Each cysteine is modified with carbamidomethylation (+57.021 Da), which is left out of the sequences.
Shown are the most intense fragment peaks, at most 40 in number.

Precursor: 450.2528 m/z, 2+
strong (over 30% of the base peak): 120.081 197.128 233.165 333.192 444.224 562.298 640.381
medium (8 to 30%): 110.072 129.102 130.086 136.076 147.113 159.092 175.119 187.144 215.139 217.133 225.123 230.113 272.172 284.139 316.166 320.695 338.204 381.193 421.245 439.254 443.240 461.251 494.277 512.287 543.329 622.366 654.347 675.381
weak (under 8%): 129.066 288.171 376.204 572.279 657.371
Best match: [Gln->pyro-Glu]-QLLTQWK
Estimated confidence: 0.99
Modifications: cyclisation to pyroglutamate on the N-terminus | Molecular formula: C43H66N10O11 | Theoretical neutral mass: 898.4913 Da | Mass error: -0.2 ppm | Intensity explained: 54% | Precursor neutral mass: 898.491 Da
Interpreted peaks: y1 at 147.113; y2 at 333.192; y3 at 461.251; y4 at 562.298; y5 at 675.381; b2 at 225.123; b3 at 338.204; b4 at 439.254; y1-H2O at 129.102; y1-NH3 at 130.086; y2-NH3 at 316.166; y3-H2O at 443.240; y3-NH3 at 444.224; y5-H2O at 657.371; b4-H2O at 421.245; a2 at 197.128; int. LT-CO at 187.144; int. LT at 215.139; int. TQ at 230.113; immonium W at 159.092

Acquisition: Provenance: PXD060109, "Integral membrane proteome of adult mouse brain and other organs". organism=Mus musculus. Conditions of this sample: genotype: wild type; material: forebrain; extract: integral membrane fraction (carbonate-extracted); time: adult. The proteins underwent trypsin digestion.